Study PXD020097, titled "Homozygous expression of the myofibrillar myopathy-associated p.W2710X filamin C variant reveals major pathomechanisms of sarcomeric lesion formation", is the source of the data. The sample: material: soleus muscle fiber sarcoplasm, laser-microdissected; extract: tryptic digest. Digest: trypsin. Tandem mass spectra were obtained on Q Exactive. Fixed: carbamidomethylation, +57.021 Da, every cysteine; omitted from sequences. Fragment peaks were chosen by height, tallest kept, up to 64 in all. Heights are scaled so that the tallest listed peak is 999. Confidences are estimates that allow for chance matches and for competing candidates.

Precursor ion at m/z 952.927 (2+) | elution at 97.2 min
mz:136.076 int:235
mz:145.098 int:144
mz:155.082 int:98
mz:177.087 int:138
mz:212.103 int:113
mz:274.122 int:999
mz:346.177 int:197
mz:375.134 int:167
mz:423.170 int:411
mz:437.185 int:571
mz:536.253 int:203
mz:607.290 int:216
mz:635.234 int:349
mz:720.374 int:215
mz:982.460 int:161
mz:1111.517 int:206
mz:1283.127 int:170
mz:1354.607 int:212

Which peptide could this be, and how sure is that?
- LCYVALDFENEMATAAS | secure

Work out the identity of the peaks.
y(2) (177.09), b(2) (274.12), b(3) (437.19), b(4) (536.25), b(5) (607.29), b(6) (720.37), b(9) (1111.52), b(11) (1354.61), internal NEM (375.13), internal CYV (423.17), Y immonium (136.08)